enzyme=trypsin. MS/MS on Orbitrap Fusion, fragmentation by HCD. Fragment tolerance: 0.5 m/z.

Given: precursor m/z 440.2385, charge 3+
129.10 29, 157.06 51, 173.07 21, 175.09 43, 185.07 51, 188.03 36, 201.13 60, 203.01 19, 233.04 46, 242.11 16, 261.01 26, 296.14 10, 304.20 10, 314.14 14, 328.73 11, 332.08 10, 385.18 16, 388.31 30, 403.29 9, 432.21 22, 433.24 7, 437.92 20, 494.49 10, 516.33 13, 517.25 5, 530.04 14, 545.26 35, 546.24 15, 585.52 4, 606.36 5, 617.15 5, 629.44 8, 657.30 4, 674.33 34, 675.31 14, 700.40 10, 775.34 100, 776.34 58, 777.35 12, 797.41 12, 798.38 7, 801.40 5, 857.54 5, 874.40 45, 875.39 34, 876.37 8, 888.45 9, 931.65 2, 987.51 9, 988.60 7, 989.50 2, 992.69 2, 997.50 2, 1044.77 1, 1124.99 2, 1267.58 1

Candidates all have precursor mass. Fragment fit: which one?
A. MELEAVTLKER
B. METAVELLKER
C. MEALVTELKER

The answer is C. Matched ions (b and y): 6 for A, 7 for B and 14 for C.

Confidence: very high, 99%
Fragment ions:
| m/z | ion |
|---|---|
| 175.09 | y1+ |
| 432.21 | y3+ |
| 545.26 | y4+ |
| 674.33 | y5+ |
| 775.34 | y6+ |
| 388.31 | y6++ |
| 874.40 | y7+ |
| 437.92 | y7++ |
| 987.51 | y8+ |
| 494.49 | y8++ |
| 530.04 | y9++ |
| 261.01 | b2+ |
| 332.08 | b3+ |
| 157.06 | y1-H2O+ |
| 657.30 | y5-NH3+ |
| 328.73 | y5-H2O++ |
| 857.54 | y7-NH3+ |
| 997.50 | b9-H2O+ |
| 233.04 | a2+ |
| 304.20 | y2+ or a3+ |
| 314.14 | b6-H2O++ or b3-H2O+ |
| 433.24 | y3+ M+1 |
| 546.24 | y4+ M+1 |
| 675.31 | y5+ M+1 |
| 776.34 | y6+ M+1 |
| 988.60 | y8+ M+1 |